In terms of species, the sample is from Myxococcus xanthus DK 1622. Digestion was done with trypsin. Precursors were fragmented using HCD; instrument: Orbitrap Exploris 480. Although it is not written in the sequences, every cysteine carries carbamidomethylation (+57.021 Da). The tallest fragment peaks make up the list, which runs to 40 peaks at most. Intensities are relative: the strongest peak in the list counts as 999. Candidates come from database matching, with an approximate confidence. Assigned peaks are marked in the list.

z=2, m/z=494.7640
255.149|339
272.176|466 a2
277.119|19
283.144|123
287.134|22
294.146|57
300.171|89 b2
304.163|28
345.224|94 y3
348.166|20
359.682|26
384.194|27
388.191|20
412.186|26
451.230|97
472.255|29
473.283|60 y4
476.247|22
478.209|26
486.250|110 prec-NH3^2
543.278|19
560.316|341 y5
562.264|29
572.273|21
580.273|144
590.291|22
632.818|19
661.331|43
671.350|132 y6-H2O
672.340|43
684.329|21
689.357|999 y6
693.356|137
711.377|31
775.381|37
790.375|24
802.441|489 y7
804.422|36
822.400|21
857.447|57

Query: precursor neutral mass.
Multiplying (m/z − 1.00728) by 2 gives a neutral mass of 987.513 Da.

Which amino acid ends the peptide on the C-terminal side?
Arginine (R).

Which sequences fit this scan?
#1 WLESQGLR (confident, 99%)

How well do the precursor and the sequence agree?
Theoretical m/z = 494.7642, thus error = -0.3 ppm.

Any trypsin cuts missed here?
Missed cleavages: none.

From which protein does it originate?
VOC domain-containing protein (MXAN_3575, Q1D6F8), residues 123 to 130.